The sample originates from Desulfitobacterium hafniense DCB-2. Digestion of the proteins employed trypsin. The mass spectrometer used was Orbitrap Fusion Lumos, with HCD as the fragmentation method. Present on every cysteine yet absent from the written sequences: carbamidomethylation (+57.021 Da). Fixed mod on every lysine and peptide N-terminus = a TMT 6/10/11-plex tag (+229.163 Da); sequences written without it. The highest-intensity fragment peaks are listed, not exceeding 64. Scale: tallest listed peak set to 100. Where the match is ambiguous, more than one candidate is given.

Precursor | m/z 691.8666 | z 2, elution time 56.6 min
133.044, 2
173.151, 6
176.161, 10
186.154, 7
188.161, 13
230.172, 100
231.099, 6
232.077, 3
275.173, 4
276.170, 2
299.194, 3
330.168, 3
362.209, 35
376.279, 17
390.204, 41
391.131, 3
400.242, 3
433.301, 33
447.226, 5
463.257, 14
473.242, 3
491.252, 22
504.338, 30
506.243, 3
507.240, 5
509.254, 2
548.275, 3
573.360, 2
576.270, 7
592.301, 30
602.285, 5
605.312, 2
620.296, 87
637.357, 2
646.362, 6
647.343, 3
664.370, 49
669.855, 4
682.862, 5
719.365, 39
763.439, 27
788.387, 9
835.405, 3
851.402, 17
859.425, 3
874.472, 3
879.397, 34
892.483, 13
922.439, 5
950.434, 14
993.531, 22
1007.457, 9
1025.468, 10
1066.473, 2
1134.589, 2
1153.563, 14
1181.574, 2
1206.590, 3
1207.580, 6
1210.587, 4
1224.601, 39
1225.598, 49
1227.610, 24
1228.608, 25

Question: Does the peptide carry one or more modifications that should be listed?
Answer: No reportable modification.

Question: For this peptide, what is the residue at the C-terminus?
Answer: Lysine, written K.

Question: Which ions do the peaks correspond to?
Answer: y1 (376.279); y2 (433.301); y3 (504.338); y4 (664.370); y5 (763.439); y6 (892.483); y7 (993.531); b1 (390.204); b2 (491.252); b3 (620.296); b4 (719.365); b5 (879.397); b6 (950.434); b7 (1007.457); y4-H2O (646.362); y4-NH3 (647.343); y6-H2O (874.472); b2-H2O (473.242); b3-H2O (602.285); a1 (362.209); a2 (463.257); a3 (592.301); a5 (851.402); a6 (922.439); precursor-H2O++ (682.862); internal TE (231.099); internal CA (232.077); internal TEV (330.168); imm(C(cam)) (133.044); cleaved tag (230.172)

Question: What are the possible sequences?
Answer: CTEVCAGK, probability 99%

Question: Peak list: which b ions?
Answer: b1, b2, b3, b4, b5, b6 and b7.

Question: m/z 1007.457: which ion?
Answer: You are looking at b7 at m/z 1007.457, which corresponds to the first 7 residues (CTEVCAG), charge 1+.

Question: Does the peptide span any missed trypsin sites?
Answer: It has none.

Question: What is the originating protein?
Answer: 4Fe-4S ferredoxin-type domain-containing protein (Dhaf_3083, B8G045), residues 367 to 374.